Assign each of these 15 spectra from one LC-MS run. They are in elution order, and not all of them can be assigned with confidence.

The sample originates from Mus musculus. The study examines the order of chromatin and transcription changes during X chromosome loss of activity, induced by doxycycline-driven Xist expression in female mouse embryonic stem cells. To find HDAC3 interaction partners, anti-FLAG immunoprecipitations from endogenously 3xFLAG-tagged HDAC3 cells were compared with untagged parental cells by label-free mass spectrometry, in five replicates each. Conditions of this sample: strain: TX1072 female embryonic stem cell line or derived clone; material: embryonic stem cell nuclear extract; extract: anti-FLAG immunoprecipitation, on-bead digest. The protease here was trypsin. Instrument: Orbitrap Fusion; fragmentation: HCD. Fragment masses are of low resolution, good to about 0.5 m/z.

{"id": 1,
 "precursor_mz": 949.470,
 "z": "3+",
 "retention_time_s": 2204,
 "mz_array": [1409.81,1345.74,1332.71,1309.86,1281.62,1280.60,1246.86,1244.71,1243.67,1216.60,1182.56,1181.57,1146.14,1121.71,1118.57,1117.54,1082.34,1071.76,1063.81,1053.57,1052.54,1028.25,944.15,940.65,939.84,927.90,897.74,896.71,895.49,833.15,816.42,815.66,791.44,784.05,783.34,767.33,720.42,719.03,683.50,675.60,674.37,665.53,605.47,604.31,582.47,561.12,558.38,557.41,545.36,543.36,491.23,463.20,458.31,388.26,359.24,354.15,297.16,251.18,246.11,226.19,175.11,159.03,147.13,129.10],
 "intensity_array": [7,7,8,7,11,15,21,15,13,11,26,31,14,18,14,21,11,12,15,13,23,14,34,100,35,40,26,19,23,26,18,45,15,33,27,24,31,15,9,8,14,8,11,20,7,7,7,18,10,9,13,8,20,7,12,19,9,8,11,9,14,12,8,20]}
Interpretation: SEHHLYKPQASSAEVEM(+15.99)NAYVVLAR isolated at M+1 [high]
Modified residues: oxidation on M17
Backbone bonds with an ion: 19 of 24
Observed mass: 2845.388 Da (M+1 peak)
Matched peaks:
- y1, 175.11
- y2, 246.11
- b3, 354.15
- y3, 359.24
- y4, 458.31
- a4, 463.20
- b4, 491.23
- y5, 557.41
- y5 isotope, 558.38
- b9++, 561.12
- b5, 604.31
- b12-H2O++, 674.37
- b12++, 683.50
- b13++, 719.03
- y6, 720.42
- b6, 767.33
- b14++, 783.34
- y7, 791.44
- b15++, 833.15
- b7, 895.49
- b16++, 897.74
- y17++, 927.90
- b18++, 1028.25
- y9, 1052.54
- y9 isotope, 1053.57
- b19++, 1063.81
- y20++, 1121.71
- y10, 1181.57
- y10 isotope, 1182.56
- y22++, 1246.86
- y11, 1280.60
- y11 isotope, 1281.62
- y12, 1409.81

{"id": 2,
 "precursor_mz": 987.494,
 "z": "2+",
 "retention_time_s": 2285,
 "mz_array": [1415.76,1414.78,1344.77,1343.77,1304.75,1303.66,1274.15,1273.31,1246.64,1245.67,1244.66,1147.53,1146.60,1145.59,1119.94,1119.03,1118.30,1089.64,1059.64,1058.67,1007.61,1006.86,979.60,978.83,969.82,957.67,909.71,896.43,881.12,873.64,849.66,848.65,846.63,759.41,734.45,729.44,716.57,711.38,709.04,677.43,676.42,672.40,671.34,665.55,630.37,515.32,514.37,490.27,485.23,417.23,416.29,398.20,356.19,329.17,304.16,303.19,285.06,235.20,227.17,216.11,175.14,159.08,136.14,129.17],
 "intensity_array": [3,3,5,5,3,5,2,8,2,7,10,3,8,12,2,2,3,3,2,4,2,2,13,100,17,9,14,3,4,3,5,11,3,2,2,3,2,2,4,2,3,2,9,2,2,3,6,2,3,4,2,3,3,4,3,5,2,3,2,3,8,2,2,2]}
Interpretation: GSAQSQAVVSSQN(+0.98)EALLGAR [low] / GSAQSQAVVSSQ(+0.98)NEALLGAR [very low] / GSAQSQAVVSSQNEALLGAR isolated at M+1 [very low] / GSAQSQ(+0.98)AVVSSQNEALLGAR [very low]
Observed mass: 1972.973 Da
Matched peaks, taking the likeliest candidate:
- y1, 175.14
- b3, 216.11
- y3, 303.19
- y4-H2O, 398.20
- y4, 416.29
- b7, 630.37
- prec-H2O++, 978.83

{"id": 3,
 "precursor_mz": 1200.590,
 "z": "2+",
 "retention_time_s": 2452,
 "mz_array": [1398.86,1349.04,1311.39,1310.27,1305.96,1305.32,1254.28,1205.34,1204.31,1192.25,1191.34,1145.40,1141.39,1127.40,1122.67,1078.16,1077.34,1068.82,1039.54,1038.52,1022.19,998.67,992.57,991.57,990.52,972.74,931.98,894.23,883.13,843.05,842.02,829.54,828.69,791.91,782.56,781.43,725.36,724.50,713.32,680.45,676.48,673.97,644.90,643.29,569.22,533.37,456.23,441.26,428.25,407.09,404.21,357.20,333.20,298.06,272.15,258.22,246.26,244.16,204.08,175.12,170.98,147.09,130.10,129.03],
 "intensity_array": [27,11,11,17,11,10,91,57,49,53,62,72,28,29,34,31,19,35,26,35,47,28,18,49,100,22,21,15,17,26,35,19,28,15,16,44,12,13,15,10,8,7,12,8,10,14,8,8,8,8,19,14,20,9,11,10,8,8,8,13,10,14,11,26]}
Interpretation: VAADVKEYERENVDTFEASVK isolated at M+1 [high]
Modified residues: none
Backbone bonds with an ion: 11 of 20
Observed mass: 2399.165 Da (M+1 peak)
Matched peaks:
- y1-H2O, 129.03
- y1, 147.09
- b2, 170.98
- y2, 246.26
- y3, 333.20
- b4, 357.20
- y4, 404.21
- a5, 428.25
- b5, 456.23
- y5, 533.37
- y6, 680.45
- b7, 713.32
- y7, 781.43
- y7 isotope, 782.56
- y16++, 972.74
- b17++, 998.67
- y17++, 1022.19
- prec-H2O++, 1191.34

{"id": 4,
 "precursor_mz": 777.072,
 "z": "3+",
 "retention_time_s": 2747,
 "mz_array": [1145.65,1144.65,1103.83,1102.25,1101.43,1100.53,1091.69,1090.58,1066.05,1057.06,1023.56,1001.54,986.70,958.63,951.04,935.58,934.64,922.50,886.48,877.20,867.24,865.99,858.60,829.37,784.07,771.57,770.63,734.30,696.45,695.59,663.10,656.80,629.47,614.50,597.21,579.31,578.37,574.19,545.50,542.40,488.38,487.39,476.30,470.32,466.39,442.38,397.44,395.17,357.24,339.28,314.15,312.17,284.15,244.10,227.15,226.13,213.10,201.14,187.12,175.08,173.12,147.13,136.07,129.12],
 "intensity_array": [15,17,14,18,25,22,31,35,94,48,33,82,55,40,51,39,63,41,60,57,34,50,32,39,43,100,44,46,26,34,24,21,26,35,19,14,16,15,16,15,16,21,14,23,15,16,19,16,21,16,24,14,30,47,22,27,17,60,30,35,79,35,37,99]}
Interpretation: KDIIKFLQDHGSDSFLAEHK isolated at M+1 [high]
Modified residues: none
Backbone bonds with an ion: 12 of 19
Observed mass: 2328.194 Da (M+1 peak)
Matched peaks:
- y1-H2O, 129.12
- y1, 147.13
- b2-H2O, 226.13
- b2, 244.10
- y2, 284.15
- b3-H2O, 339.28
- b3, 357.24
- y3-H2O, 395.17
- a4 or y12-H2O+++, 442.38
- y4-H2O, 466.39
- b4, 470.32
- y5, 597.21
- y11++, 614.50
- y19+++, 734.30
- b7, 858.60
- y15++, 865.99
- b17++, 958.63
- y17++ or b8, 986.70
- y10, 1090.58
- y19++, 1100.53

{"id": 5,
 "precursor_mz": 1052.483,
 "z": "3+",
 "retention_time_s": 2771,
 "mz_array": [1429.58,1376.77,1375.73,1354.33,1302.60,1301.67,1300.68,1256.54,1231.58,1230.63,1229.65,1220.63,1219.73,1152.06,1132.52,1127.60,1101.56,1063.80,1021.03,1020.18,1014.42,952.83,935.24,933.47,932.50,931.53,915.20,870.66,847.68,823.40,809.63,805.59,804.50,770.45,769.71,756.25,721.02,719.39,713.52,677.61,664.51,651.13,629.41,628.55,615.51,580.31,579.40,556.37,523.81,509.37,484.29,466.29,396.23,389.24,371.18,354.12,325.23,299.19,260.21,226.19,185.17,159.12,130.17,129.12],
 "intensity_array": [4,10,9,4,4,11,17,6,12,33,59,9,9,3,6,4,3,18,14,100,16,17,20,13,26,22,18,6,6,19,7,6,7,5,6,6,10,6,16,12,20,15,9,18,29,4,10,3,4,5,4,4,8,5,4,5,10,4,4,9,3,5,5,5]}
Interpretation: WS(+79.97)PEHNAQPQVALSTEAPSNPDDSKELK [fairly high]
Modified residues: phosphorylation on S2
Backbone bonds with an ion: 13 of 27
Observed mass: 3154.427 Da
Matched peaks:
- y1-H2O, 129.12
- b3++, 226.19
- y2, 260.21
- b2, 354.12
- y3-H2O, 371.18
- y3, 389.24
- y8++, 466.29
- b10-H3PO4++, 579.40
- y11++, 615.51
- b10++ or y18-H2O+++, 628.55
- y12++, 651.13
- b12-H3PO4++, 664.51
- b12++, 713.52
- y6, 719.39
- b13-H3PO4++, 721.02
- y15++, 809.63
- b17-H3PO4++, 915.20
- y8, 931.53
- b8-H3PO4, 932.50
- b8-H3PO4 isotope, 933.47
- y26+++, 935.24
- prec-H3PO4+++, 1020.18
- y20++, 1063.80
- y10, 1132.52
- y11, 1229.65
- y11 isotope, 1230.63
- b11-H3PO4, 1256.54
- y12, 1300.68
- y12 isotope, 1301.67
- y13, 1429.58

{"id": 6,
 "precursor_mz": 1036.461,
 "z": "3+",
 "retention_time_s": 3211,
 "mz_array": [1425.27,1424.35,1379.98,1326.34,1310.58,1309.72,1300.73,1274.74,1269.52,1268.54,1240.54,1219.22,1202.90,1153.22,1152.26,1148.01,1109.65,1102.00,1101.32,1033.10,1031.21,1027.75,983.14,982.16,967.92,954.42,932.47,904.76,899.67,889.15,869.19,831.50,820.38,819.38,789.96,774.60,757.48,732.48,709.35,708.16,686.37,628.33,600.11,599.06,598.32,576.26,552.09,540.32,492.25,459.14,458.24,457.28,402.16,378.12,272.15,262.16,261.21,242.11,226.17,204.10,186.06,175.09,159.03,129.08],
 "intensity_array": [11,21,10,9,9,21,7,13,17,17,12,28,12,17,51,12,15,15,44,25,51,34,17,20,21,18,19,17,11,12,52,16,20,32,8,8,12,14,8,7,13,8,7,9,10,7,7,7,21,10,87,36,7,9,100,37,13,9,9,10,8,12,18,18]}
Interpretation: KPINYSQFEDSGN(+0.98)DSDDDFISSSTPVNK [low] / KPINYSQFEDSGNDSDDDFISSSTPVNK isolated at M+1 [very low] / KPIN(+0.98)YSQFEDSGNDSDDDFISSSTPVNK [very low]
The extra dalton could be deamidation or an isotope peak.
Observed mass: 3106.361 Da
Matched peaks, taking the likeliest candidate:
- y1-H2O, 129.08
- b2, 226.17
- y2, 261.21
- y4, 457.28
- y6-NH3, 628.33
- b6-NH3, 686.37
- y7, 732.48
- b14-H2O++, 789.96
- y8, 819.38
- y8 isotope, 820.38
- b7, 831.50
- b16++ or y17++, 899.67
- y9, 932.47
- y22++, 1202.90
- y12 or b11, 1309.72
- b24++, 1326.34
- b26++, 1424.35

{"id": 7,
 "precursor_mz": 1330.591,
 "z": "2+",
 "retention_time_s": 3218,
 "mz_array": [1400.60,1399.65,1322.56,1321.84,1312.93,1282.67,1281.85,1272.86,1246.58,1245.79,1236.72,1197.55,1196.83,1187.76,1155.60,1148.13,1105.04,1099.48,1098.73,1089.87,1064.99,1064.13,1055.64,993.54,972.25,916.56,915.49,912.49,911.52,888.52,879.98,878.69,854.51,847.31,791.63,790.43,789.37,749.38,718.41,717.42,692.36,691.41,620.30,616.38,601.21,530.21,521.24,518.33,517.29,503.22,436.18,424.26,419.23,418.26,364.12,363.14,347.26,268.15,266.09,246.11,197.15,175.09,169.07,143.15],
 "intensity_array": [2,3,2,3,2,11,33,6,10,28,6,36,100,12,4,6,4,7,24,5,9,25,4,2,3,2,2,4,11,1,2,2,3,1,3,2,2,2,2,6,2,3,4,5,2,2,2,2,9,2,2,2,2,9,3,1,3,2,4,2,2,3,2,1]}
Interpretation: AVPVS(+79.97)PSAVEEDEDEDGHTVVATAR [fairly high] / AVPVSPS(+79.97)AVEEDEDEDGHTVVATAR [very low]
The site of the modification is ambiguous.
Modified residues: phosphorylation on S5
Backbone bonds with an ion: 15 of 24
Observed mass: 2659.167 Da
Matched peaks, taking the likeliest candidate:
- a2, 143.15
- y1, 175.09
- y2, 246.11
- b3, 268.15
- y3, 347.26
- y4, 418.26
- y4 isotope, 419.23
- b5-H3PO4, 436.18
- y5, 517.29
- y5 isotope, 518.33
- y6, 616.38
- b7-H3PO4, 620.30
- b8-H3PO4, 691.41
- b8-H3PO4 isotope, 692.36
- y7, 717.42
- b8, 789.37
- b9-H3PO4, 790.43
- y8, 854.51
- y9, 911.52
- y9 isotope, 912.49
- y20++, 1064.13
- y21-H3PO4++, 1098.73
- y11, 1155.60
- y23-H3PO4++ or y22++, 1196.83
- y23-H2O++, 1236.72
- y23++, 1245.79
- prec-H3PO4++, 1281.85
- prec-H2O++, 1321.84
- y13, 1399.65
- y13 isotope, 1400.60

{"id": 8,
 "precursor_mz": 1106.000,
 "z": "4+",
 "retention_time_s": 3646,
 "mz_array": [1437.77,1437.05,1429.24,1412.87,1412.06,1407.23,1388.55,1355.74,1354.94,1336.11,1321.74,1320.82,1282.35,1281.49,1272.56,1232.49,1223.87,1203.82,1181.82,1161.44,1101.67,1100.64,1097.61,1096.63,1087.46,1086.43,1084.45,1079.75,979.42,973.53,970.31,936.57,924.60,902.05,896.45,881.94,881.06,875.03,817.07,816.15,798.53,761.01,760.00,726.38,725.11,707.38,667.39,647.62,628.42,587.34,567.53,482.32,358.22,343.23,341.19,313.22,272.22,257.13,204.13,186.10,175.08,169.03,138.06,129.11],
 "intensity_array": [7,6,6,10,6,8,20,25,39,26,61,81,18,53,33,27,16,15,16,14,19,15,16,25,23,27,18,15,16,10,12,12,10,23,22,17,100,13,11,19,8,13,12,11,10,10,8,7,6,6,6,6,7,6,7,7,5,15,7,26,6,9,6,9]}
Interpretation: ANATGYFSGNDHNVVTMPPTADGKHTYTSWDLEDMEKYR isolated at M+2 [medium]
Observed mass: 4419.971 Da (M+2 peak)
Matched peaks:
- b3++, 129.11
- b2-NH3, 169.03
- y1, 175.08
- b2, 186.10
- b3, 257.13
- b4-NH3, 341.19
- b4, 358.22
- b7-H2O, 707.38
- b14++ or b7, 725.11
- y5, 726.38
- y22+++, 881.06
- y23+++, 924.60
- y7, 970.31
- y20++ or b24++, 1223.87
- y32+++, 1232.49
- y21++, 1272.56
- y33+++, 1281.49
- y22++, 1320.82
- y35+++, 1354.94
- y36+++, 1388.55
- y37+++, 1412.06
- y24++, 1437.05

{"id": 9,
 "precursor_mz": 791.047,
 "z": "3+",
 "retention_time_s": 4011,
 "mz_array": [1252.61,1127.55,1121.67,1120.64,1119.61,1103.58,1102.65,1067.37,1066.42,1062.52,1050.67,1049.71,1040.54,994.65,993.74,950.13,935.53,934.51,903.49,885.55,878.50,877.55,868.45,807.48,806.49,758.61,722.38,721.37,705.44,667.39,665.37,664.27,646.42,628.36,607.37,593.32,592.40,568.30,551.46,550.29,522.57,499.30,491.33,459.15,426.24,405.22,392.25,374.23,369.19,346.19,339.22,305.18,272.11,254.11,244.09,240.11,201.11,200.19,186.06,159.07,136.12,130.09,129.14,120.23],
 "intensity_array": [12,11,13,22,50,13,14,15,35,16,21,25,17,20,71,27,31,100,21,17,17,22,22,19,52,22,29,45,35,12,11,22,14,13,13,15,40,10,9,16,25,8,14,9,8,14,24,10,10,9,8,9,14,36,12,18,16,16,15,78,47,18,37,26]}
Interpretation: ASLLSFQDEEEENEEVFKVK isolated at M+1 [low] / ASLLSFQ(+0.98)DEEEENEEVFKVK [very low]
The extra dalton could be deamidation or an isotope peak.
Observed mass: 2370.119 Da (M+1 peak)
Matched peaks, taking the likeliest candidate:
- imm. F, 120.23
- y1-H2O, 129.14
- b2, 159.07
- a3, 244.09
- b3-H2O, 254.11
- b3, 272.11
- y3, 374.23
- y15++, 950.13
- y16++, 993.74

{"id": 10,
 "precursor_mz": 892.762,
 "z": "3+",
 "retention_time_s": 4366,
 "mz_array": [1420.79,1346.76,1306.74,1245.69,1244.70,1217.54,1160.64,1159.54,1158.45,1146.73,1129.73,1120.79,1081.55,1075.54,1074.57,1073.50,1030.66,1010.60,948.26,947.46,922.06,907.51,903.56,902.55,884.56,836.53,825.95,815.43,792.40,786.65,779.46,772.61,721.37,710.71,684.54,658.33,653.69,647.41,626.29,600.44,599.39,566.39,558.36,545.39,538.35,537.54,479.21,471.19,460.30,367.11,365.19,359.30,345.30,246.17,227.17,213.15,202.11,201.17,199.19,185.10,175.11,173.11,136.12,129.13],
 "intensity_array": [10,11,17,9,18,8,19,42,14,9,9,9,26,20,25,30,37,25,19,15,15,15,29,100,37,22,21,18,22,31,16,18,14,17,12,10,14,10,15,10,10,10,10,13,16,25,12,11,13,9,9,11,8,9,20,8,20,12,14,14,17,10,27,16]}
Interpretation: ADVNAQSSTGNTALTYACAGGYVDVVK isolated at M+1 [high]
Modified residues: none
Backbone bonds with an ion: 13 of 26
Observed mass: 2675.264 Da (M+1 peak)
Matched peaks:
- y1-H2O, 129.13
- imm. Y, 136.12
- y2, 246.17
- y3, 345.30
- y4, 460.30
- b5, 471.19
- b6, 599.39
- b13-H2O++, 600.44
- y7, 779.46
- y8, 836.53
- b18++, 884.56
- y9, 907.51
- y10, 1010.60
- y11, 1081.55
- b12, 1146.73
- b13, 1217.54
- y12, 1244.70
- y12 isotope, 1245.69

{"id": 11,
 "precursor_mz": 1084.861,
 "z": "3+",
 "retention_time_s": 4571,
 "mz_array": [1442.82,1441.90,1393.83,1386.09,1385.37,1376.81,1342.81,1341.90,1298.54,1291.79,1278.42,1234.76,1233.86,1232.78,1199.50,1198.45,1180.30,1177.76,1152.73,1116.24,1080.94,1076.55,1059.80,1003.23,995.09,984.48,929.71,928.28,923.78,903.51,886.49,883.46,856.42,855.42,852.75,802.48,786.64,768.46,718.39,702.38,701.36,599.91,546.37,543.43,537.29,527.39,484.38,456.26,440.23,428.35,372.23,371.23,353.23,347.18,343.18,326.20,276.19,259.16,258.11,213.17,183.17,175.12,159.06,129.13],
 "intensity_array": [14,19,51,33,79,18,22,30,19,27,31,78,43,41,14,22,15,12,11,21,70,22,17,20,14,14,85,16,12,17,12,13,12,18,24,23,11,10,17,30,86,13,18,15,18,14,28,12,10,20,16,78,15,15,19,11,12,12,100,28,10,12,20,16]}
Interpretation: SAVLISSKPGCFVAGAD(-18.01)INM(+15.99)LSSCTTPQEATR [very low] / SAVLISSKP(+15.99)GCFVAGADINMLS(-18.01)SCTTPQEATR [very low] / SAVLISS(-18.01)KPGCFVAGADINM(+15.99)LSSCTTPQEATR [very low] / SAVLIS(-18.01)SKPGCFVAGADINM(+15.99)LSSCTTPQEATR [very low]
The site of the modification is ambiguous.
Observed mass: 3251.561 Da
Matched peaks, taking the likeliest candidate:
- b2, 159.06
- y1, 175.12
- b3, 258.11
- y2, 276.19
- y3, 347.18
- b4-H2O, 353.23
- b4, 371.23
- b4 isotope, 372.23
- b5, 484.38
- y6, 701.36
- y6 isotope, 702.38
- b8-H2O, 768.46
- y7, 802.48
- y8, 903.51
- y27+++, 923.78
- b22++, 1080.94
- y24++, 1233.86
- y25++, 1298.54
- y26++, 1341.90
- y27++, 1385.37
- y28++, 1441.90

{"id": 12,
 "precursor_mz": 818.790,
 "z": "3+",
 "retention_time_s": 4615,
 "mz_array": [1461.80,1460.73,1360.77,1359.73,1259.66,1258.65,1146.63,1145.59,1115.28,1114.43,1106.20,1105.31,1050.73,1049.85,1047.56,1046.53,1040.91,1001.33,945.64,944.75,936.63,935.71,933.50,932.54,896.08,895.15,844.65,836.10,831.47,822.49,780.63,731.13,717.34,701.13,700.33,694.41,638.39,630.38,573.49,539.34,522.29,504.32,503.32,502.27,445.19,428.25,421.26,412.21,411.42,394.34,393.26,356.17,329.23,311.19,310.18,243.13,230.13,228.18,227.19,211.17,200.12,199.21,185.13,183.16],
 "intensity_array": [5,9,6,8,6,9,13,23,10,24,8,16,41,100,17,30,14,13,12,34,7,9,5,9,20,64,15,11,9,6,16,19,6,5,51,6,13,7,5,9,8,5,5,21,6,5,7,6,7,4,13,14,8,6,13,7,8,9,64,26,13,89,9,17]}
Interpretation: LLEPLVTQVTTLVNTNSKGPSNK isolated at M+1 [low] / LLEPLVTQVTTLVN(+0.98)TNSKGPSNK [very low] / LLEPLVTQ(+0.98)VTTLVNTNSKGPSNK [very low]
Observed mass: 2453.348 Da (M+1 peak)
Matched peaks, taking the likeliest candidate:
- a2, 199.21
- b2, 227.19
- y2-H2O, 243.13
- b3, 356.17
- y4-NH3, 428.25
- y4, 445.19
- y5, 502.27
- y5 isotope, 503.32
- y11++, 573.49
- y6, 630.38
- y20+++ or y7-NH3, 700.33
- y7, 717.34
- y14++, 731.13
- y15++, 780.63
- y8, 831.47
- y16++, 844.65
- y17++, 895.15
- y9, 932.54
- y9 isotope, 933.50
- y18-H2O++, 935.71
- y18++, 944.75
- y19++, 1001.33
- y10, 1046.53
- y10 isotope, 1047.56
- y20++, 1049.85
- y21-H2O++, 1105.31
- y21++, 1114.43
- y11, 1145.59
- y11 isotope, 1146.63
- y12, 1258.65
- y12 isotope, 1259.66
- y13, 1359.73
- y13 isotope, 1360.77
- y14, 1460.73
- y14 isotope, 1461.80

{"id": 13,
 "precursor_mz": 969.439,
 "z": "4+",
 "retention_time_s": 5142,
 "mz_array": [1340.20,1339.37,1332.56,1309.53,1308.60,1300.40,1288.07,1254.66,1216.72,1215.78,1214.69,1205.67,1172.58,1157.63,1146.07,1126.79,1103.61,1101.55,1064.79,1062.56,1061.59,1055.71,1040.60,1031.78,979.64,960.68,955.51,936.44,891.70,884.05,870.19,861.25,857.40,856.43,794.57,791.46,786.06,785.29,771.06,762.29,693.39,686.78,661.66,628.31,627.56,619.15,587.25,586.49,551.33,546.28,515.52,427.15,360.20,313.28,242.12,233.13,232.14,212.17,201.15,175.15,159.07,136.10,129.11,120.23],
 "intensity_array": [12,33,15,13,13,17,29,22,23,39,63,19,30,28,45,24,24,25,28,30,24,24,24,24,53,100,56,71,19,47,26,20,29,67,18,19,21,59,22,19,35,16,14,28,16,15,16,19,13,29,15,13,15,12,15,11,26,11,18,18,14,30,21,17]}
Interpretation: ASAEAREGEEAAAEAEEKQPEEDFQCIVYFWQGR isolated at M+1 [fairly high]
Modified residues: none
Backbone bonds with an ion: 14 of 33
Observed mass: 3873.727 Da (M+1 peak)
Matched peaks:
- imm. F, 120.23
- imm. Y, 136.10
- y1, 175.15
- b3-H2O, 212.17
- y2, 232.14
- y3, 360.20
- y4, 546.28
- b11++, 551.33
- b14++, 686.78
- y5, 693.39
- y6, 856.43
- y6 isotope, 857.40
- b26+++, 936.44
- y7, 955.51
- b19++, 979.64
- b11, 1101.55
- b12, 1172.58
- b23-H2O++, 1205.67
- b23++, 1214.69
- b24++, 1288.07

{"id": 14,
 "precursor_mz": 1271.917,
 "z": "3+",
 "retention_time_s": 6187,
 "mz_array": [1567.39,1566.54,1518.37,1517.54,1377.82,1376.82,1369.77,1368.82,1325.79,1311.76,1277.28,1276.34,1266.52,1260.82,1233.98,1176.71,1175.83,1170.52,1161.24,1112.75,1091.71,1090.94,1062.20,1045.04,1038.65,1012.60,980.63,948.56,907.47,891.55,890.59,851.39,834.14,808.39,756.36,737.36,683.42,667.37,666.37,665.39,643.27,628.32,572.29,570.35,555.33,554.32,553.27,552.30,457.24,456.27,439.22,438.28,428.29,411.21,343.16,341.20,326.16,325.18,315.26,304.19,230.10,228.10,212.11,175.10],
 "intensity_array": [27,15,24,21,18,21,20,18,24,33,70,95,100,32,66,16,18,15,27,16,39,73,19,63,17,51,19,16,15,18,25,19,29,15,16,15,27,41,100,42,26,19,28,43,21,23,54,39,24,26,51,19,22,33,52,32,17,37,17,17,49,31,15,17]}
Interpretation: QTLINIPALNDSDS(+79.97)EVEDISEIESNRSFSPEER [low] / QTLINIPALNDS(+79.97)DSEVEDISEIESNRSFSPEER [low]
The site of the modification is ambiguous.
Observed mass: 3812.729 Da
Matched peaks, taking the likeliest candidate:
- y1, 175.10
- b2-H2O, 212.11
- b2, 230.10
- y2, 304.19
- a3, 315.26
- b3-H2O, 325.18
- b3, 343.16
- a4, 428.29
- b4-H2O, 438.28
- b4-NH3, 439.22
- b4, 456.27
- b5-H2O, 552.30
- b5-NH3, 553.27
- b5-NH3 isotope, 554.32
- b5, 570.35
- b6-H2O, 665.39
- b6-NH3, 666.37
- b6-NH3 isotope, 667.37
- b6, 683.42
- y7 or b8, 851.39
- y15++, 890.59
- y17++, 1012.60
- y18++, 1062.20
- y20-H3PO4++, 1161.24
- y23++, 1368.82
- y24-H3PO4++, 1376.82
- y26++ or y27-H3PO4++, 1517.54
- y27++, 1566.54

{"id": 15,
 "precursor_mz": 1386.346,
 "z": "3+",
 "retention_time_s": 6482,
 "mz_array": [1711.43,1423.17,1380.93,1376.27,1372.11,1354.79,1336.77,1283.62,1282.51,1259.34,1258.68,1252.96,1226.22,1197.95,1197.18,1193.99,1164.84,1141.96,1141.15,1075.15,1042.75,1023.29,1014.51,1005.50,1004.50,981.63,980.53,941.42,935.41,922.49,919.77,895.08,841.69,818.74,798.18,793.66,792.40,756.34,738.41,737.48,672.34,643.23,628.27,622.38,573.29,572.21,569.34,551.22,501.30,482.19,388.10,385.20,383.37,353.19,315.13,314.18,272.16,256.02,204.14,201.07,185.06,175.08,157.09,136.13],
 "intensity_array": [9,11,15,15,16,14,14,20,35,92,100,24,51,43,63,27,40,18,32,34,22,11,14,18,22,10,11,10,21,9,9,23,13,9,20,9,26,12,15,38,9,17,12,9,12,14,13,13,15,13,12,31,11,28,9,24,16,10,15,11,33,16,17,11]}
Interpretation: LAEAPSPAPTPSPTPLEDFGLQTSASPGRLS(+79.97)PDFVEELR [medium] / LAEAPSPAPTPSPTPLEDFGLQTSAS(+79.97)PGRLSPDFVEELR [very low]
The site of the modification is ambiguous.
Observed mass: 4156.016 Da
Matched peaks, taking the likeliest candidate:
- a2 or y1-H2O, 157.09
- y1, 175.08
- b2, 185.06
- b3, 314.18
- b4, 385.20
- b5, 482.19
- b6, 569.34
- y5-NH3, 628.27
- b8, 737.48
- b8 isotope, 738.41
- y6, 792.40
- y14++, 841.69
- b10, 935.41
- y8, 1004.50
- y8 isotope, 1005.50
- b11-H2O, 1014.51
- y19-H3PO4++ or y28+++, 1042.75
- y29+++, 1075.15
- y31+++, 1141.15
- y32+++, 1164.84
- y21++ or b24-H2O++, 1193.99
- y33+++, 1197.18
- y34+++, 1226.22
- y35+++, 1258.68
- b26++, 1282.51
- y24++, 1372.11